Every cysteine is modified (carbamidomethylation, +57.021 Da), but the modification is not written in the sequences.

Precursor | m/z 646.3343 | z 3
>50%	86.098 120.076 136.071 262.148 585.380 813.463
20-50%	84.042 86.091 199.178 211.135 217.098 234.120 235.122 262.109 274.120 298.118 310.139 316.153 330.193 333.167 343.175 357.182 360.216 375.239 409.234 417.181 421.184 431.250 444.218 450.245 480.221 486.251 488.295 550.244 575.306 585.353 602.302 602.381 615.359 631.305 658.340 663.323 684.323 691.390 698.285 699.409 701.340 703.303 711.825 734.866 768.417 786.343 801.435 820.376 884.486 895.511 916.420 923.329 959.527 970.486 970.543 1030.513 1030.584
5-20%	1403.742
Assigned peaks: y2 at 262.148, y3 at 375.239, y5 at 585.380, y6 at 699.409, y7 at 813.463, y12 at 1403.742, b3 at 421.184, b5 at 663.323, y8-NH3 at 895.511, Imm-L/I at 86.098
Sequence: FLCLEFSQVNNPLISR (high, 99%)
Mods: only the fixed ones
Chemical formula: C87H137N23O25S
Precursor error: -3.4 ppm
Share of listed intensity explained: 24%
Backbone bonds with an ion: 8 of 15
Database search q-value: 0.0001
Protein match: 2-methoxy-6-polyprenyl-1,4-benzoquinol methylase, mitochondrial (COQ5, Q5HYK3)
Organism: Homo sapiens
Observed mass: 1935.981 Da
Residues whose order the peaks leave open: F1-C3, F6-V9, P12-L13, S15-R16

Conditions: Sample species: Homo sapiens. Digestion was done with trypsin. The instrument used was TripleTOF 5600.